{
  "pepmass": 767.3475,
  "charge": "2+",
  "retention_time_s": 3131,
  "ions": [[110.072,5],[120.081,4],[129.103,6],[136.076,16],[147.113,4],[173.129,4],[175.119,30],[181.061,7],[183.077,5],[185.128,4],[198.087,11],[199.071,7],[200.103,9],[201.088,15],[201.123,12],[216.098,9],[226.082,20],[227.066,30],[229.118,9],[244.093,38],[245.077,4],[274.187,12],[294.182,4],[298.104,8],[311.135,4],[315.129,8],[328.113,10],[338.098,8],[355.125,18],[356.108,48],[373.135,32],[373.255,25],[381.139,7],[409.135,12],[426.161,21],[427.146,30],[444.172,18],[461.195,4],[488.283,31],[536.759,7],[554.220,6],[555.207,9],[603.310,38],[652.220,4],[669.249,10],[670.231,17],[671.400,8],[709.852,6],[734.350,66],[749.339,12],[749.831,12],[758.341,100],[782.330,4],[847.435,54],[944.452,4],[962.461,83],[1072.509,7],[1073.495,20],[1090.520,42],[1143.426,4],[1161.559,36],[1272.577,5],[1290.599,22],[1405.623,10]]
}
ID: QDEAQDLMDDVVR (secure, 99%)
PTMs: none
Elemental formula: C61H100N18O26S
Theoretical neutral mass: 1532.6777 Da
Precursor error: +1.8 ppm
Matched intensity: 85%
Bond coverage: 12 of 12
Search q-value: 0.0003
Order not shown by the fragments: none
Peak identities:
175.119	y1
183.077	internal EA-H2O
200.103	internal AQ
201.088	internal EA
201.123	internal DL-CO
216.098	a2
226.082	b2-H2O
227.066	b2-NH3
229.118	internal DL
244.093	b2
245.077	internal DE
274.187	y2
315.129	internal AQD
355.125	b3-H2O
356.108	b3-NH3
373.135	b3
373.255	y3
426.161	b4-H2O
427.146	b4-NH3
444.172	b4
488.283	y4
536.759	y9-H2O 2+
554.220	b5-H2O
555.207	b5-NH3
603.310	y5
669.249	b6-H2O
670.231	b6-NH3
734.350	y6
758.341	precursor-H2O 2+
782.330	b7-H2O
847.435	y7
944.452	y8-H2O
962.461	y8
1072.509	y9-H2O
1073.495	y9-NH3
1090.520	y9
1143.426	b10-H2O
1161.559	y10
1290.599	y11
1405.623	y12

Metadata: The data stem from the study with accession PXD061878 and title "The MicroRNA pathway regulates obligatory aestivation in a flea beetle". Biological source: Psylliodes chrysocephalus. Proteolytic enzyme: trypsin. MS instrument: Q Exactive | fragmentation: HCD.